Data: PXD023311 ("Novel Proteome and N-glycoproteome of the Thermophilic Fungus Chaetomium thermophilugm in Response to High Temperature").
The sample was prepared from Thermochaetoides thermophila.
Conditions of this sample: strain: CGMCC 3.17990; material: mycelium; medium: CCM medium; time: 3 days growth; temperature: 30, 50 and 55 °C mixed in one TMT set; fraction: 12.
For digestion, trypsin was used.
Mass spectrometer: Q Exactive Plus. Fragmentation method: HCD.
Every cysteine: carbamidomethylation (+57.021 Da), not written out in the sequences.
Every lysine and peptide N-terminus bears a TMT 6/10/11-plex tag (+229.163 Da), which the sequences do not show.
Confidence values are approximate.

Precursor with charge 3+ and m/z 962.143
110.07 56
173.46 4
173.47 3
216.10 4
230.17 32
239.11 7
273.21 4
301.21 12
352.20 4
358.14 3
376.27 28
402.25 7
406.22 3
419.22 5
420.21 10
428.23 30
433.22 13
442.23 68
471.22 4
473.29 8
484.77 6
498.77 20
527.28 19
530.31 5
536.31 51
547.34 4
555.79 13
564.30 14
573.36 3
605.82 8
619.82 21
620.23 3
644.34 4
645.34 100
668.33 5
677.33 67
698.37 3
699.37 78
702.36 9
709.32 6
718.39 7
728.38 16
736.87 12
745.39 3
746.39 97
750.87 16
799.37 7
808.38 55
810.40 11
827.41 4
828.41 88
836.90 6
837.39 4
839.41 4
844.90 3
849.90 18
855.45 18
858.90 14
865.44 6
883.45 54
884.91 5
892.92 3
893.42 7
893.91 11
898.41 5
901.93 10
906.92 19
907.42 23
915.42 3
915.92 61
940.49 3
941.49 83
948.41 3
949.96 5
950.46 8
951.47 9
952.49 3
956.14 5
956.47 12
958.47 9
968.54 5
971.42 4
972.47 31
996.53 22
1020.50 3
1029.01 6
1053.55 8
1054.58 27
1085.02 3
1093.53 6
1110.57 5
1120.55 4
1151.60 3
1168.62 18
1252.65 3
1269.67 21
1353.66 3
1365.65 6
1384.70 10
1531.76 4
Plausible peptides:
#1 ATAGDTHLGGQDFDTNLLEYCK, high, 99%
PTMs: only the fixed ones
Theoretical neutral mass: 2883.4115 Da
Explained intensity: 85%
Cleavages seen: 21 of 21
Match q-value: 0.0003
Source protein: Ribosome-associated molecular chaperone SSB1 (SSB1, G0SCU5)
Residues: 225-246
Taxon: Chaetomium thermophilum
Peak identities: y1 at 376.27, y2 at 536.31, y3 at 699.37, y4 at 828.41, y5 at 941.49, y6 at 1054.58, y7 at 1168.62, y8 at 1269.67, y9 at 1384.70, y10 at 1531.76, y17²⁺ at 1120.55, b1 at 301.21, b2 at 402.25, b3 at 473.29, b4 at 530.31, b5 at 645.34, b6 at 746.39, b7 at 883.45, b7²⁺ at 442.23, b8 at 996.53, b8²⁺ at 498.77, b9 at 1053.55, b9²⁺ at 527.28, b10 at 1110.57, b10²⁺ at 555.79, b11²⁺ at 619.82, b12 at 1353.66, b12²⁺ at 677.33, b13²⁺ at 750.87, b14²⁺ at 808.38, b15²⁺ at 858.90, b16²⁺ at 915.92, b17²⁺ at 972.47, b18²⁺ at 1029.01, b19²⁺ at 1093.53, y4-H2O at 810.40, y7-NH3 at 1151.60, y8-NH3 at 1252.65, b6-H2O at 728.38, b7-H2O at 865.44, b7-H2O²⁺ at 433.22, b12-H2O²⁺ at 668.33, b14-H2O²⁺ at 799.37, b15-H2O²⁺ at 849.90, b16-H2O²⁺ at 906.92, b16-NH3²⁺ at 907.42, b18-NH3²⁺ at 1020.50, b19-NH3²⁺ at 1085.02, a1 at 273.21, a6 at 718.39, a7 at 855.45, a8 at 968.54, p-H2O³⁺ at 956.14, p-NH3³⁺ at 956.47, int. TN at 216.10, int. TH at 239.11, int. THL at 352.20, int. GGQD at 358.14, immonium H at 110.07, tag ion at 230.17